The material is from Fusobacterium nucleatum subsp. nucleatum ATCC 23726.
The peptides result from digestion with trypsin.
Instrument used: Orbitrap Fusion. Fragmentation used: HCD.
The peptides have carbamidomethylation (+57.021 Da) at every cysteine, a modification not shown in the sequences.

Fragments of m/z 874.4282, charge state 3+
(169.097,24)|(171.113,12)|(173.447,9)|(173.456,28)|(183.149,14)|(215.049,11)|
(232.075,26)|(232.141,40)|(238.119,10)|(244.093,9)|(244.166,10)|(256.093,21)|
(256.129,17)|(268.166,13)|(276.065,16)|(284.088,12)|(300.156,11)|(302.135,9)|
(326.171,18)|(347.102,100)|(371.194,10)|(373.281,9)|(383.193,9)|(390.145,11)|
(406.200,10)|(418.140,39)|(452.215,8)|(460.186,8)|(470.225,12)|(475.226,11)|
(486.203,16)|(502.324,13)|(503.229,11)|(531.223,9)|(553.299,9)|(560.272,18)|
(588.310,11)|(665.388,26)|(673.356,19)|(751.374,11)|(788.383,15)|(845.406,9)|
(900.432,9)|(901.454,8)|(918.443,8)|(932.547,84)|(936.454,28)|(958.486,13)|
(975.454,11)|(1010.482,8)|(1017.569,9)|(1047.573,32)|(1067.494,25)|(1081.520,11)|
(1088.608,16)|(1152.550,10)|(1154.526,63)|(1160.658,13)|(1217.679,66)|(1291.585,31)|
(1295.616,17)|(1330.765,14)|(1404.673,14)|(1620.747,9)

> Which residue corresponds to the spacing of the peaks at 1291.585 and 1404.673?
The interval measures 113.088 and matches leucine or isoleucine (L/I), residue mass 113.084.

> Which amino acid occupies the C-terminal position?
That is arginine (R).

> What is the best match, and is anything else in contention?
GIFPASVDLTTDLHSMGQYIQDGR, 99%

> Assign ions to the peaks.
1154.526: y10, 232.141: y2, 1291.585: y11, 936.454: y8, 1067.494: y9, 256.129: PAS internal, 1404.673: y12, 171.113: b2, 470.225: PASVD internal, 975.454: y17²⁺, 475.226: y4, 588.310: y5, 751.374: y6, 238.119: y4²⁺, 1152.550: y21²⁺, 1620.747: y14, 302.135: SVD internal, 918.443: y8-H2O
Probably mixed in: ACDALGLDPAVYELLK, charge 2, m/z 874.45; its peaks: 232.075: b2, 347.102: b3, 373.281: y3, 418.140: b4, 502.324: y4, 531.223: b5, 665.388: y5, 932.547: y8, 1047.573: y9, 1160.658: y10, 1217.679: y11, 1330.765: y12